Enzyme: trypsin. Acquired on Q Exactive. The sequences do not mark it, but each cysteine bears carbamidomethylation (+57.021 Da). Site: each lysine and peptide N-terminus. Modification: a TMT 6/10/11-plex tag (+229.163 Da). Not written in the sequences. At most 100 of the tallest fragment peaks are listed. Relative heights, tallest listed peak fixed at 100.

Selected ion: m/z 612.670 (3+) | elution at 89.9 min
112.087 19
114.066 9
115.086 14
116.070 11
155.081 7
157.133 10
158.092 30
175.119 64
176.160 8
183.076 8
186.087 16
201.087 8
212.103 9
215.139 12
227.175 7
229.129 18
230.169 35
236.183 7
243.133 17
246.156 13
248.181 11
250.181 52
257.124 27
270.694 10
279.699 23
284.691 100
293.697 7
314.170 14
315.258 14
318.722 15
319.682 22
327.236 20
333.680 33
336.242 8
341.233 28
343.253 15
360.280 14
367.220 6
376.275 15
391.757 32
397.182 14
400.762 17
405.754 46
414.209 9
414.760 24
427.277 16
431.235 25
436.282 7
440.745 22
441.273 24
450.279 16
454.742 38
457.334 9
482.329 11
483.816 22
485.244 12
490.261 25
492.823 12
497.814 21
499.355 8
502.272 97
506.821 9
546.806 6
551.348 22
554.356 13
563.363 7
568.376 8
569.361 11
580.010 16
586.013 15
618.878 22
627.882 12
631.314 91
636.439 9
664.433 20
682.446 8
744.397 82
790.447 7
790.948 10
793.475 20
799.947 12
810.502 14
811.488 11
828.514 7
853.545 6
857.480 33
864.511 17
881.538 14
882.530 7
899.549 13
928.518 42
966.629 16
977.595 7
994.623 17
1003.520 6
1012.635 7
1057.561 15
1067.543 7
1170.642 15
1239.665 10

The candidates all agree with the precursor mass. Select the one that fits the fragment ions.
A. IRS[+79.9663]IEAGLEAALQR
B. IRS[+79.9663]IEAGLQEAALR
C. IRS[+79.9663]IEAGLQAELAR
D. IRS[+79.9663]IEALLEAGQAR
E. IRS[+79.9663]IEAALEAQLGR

D, i.e. IRS[+79.9663]IEALLEAGQAR. b and y ions that find a matching peak: 11 for A, 11 for B, 12 for C, 17 for D and 11 for E.

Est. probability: 0.99
Fragment annotation:
175.119: y1
246.156: y2
431.235: y4
502.272: y5
631.314: y6
744.397: y7
857.480: y8
928.518: y9
1057.561: y10
1170.642: y11
343.253: b1
499.355: b2
250.181: b2++
333.680: b3++
454.742: b5++
490.261: b6++
546.806: b7++
158.092: y1-NH3
229.129: y2-NH3
414.209: y4-NH3
485.244: y5-NH3
1239.665: y12-H3PO4
482.329: b2-NH3
568.376: b3-H3PO4
284.691: b3-H3PO4++
341.233: b4-H3PO4++
810.502: b5-H3PO4
405.754: b5-H3PO4++
881.538: b6-H3PO4
441.273: b6-H3PO4++
994.623: b7-H3PO4
497.814: b7-H3PO4++
554.356: b8-H3PO4++
618.878: b9-H3PO4++
315.258: a1
580.010: precursor-H3PO4+++
183.076: int. EA-H2O
186.087: int. GQ
201.087: int. EA
215.139: int. IE-CO
227.175: int. LL
243.133: int. IE
257.124: int. AGQ
314.170: int. IEA
112.087: R-NH3 immonium
230.169: tag ion